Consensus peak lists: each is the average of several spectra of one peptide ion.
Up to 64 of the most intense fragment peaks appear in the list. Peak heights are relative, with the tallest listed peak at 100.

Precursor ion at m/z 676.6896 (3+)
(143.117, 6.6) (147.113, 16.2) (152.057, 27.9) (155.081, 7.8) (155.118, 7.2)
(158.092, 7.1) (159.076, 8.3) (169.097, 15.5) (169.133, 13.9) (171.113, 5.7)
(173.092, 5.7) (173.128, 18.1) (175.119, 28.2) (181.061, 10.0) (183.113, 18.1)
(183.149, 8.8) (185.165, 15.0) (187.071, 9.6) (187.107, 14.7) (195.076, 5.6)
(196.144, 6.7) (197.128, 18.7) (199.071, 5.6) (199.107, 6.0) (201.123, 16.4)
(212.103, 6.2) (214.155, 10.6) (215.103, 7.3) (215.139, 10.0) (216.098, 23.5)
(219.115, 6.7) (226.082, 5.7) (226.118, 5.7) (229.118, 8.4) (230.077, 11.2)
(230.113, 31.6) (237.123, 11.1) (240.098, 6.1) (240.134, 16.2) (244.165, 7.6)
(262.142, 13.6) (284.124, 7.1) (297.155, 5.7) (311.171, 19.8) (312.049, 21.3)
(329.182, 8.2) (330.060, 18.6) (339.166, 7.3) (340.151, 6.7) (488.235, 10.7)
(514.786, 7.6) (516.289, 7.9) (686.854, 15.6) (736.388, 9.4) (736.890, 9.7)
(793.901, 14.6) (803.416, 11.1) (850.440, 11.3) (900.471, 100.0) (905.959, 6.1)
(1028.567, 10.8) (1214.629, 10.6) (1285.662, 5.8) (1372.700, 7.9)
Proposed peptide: VTQIDVSAGEKPGMVNVQR
Confidence: confident
Modifications: none | Formula: C85H146N26O29S | Matched intensity: 58% | Backbone bonds with an ion: 12 of 18 | Residues whose order the peaks leave open: V1-T2, G9-E10, G13-V15, N16-Q18
Fragment annotation:
(143.117, 6.6) [none] (147.113, 16.2) [none] (152.057, 27.9) [none] (155.081, 7.8) [int PG] (155.118, 7.2) [none]
(158.092, 7.1) [y1-NH3] (159.076, 8.3) [int SA] (169.097, 15.5) [int VS-H2O] (169.133, 13.9) [none] (171.113, 5.7) [none]
(173.092, 5.7) [none] (173.128, 18.1) [a2] (175.119, 28.2) [y1] (181.061, 10.0) [none] (183.113, 18.1) [b2-H2O]
(183.149, 8.8) [none] (185.165, 15.0) [none] (187.071, 9.6) [int GE] (187.107, 14.7) [int VS] (195.076, 5.6) [none]
(196.144, 6.7) [none] (197.128, 18.7) [none] (199.071, 5.6) [none] (199.107, 6.0) [none] (201.123, 16.4) [b2]
(212.103, 6.2) [int TQ-H2O] (214.155, 10.6) [none] (215.103, 7.3) [int DV] (215.139, 10.0) [none] (216.098, 23.5) [int SAG]
(219.115, 6.7) [none] (226.082, 5.7) [none] (226.118, 5.7) [none] (229.118, 8.4) [int ID] (230.077, 11.2) [none]
(230.113, 31.6) [int TQ] (237.123, 11.1) [none] (240.098, 6.1) [none] (240.134, 16.2) [none] (244.165, 7.6) [none]
(262.142, 13.6) [none] (284.124, 7.1) [none] (297.155, 5.7) [none] (311.171, 19.8) [b3-H2O] (312.049, 21.3) [none]
(329.182, 8.2) [b3] (330.060, 18.6) [none] (339.166, 7.3) [none] (340.151, 6.7) [none] (488.235, 10.7) [none]
(514.786, 7.6) [y9(2+)] (516.289, 7.9) [y4] (686.854, 15.6) [y13(2+)] (736.388, 9.4) [y14(2+)] (736.890, 9.7) [y14(2+) 13C]
(793.901, 14.6) [y15(2+)] (803.416, 11.1) [y7] (850.440, 11.3) [y16(2+)] (900.471, 100.0) [y8] (905.959, 6.1) [y17-NH3(2+)]
(1028.567, 10.8) [y9] (1214.629, 10.6) [y11] (1285.662, 5.8) [y12] (1372.700, 7.9) [y13]

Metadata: The origin of the sample is Escherichia coli. The method of fragmentation was HCD.